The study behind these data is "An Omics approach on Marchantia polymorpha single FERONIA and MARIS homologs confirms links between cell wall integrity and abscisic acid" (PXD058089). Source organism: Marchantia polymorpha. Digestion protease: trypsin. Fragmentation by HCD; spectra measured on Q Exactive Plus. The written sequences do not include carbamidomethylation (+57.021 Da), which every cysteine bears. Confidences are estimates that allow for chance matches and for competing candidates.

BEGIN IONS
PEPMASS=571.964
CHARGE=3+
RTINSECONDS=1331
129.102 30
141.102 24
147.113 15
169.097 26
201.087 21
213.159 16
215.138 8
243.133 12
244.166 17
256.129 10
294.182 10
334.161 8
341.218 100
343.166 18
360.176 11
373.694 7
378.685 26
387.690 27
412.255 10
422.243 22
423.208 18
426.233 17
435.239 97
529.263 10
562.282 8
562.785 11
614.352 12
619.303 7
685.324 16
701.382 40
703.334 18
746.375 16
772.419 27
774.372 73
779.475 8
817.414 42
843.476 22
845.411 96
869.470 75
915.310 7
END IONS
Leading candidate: TSRPSSSAAPASTTAPPK (99%)
Elemental formula: C71H120N22O27
Calculated monoisotopic mass: 1712.8693 Da
Intensity explained: 83%
Source protein: Translation initiation factor IF-2, chloroplastic (AXG93_2189s1110, A0A176WQT9)
Position in protein: 368-385
Species: Marchantia polymorpha
Neutral mass: 1712.870 Da
Order not fixed by the main ion series: T1-S7
Labelled peaks: 129.102: y1-18 | 141.102: internal AP-28 | 147.113: y1 | 169.097: internal AP | 244.166: y2 | 256.129: internal PAS | 341.218: y3 | 343.166: b7-18(2+) | 378.685: b8-18(2+) | 387.690: b8(2+) | 412.255: y4 | 423.208: b9(2+) | 426.233: y9-18(2+) | 435.239: y9(2+) | 529.263: internal PASTTA | 614.352: y6 | 685.324: b7-18 | 701.382: y7 | 703.334: b7 | 746.375: a8 | 772.419: y8 | 774.372: b8 | 817.414: a9 | 845.411: b9 | 869.470: y9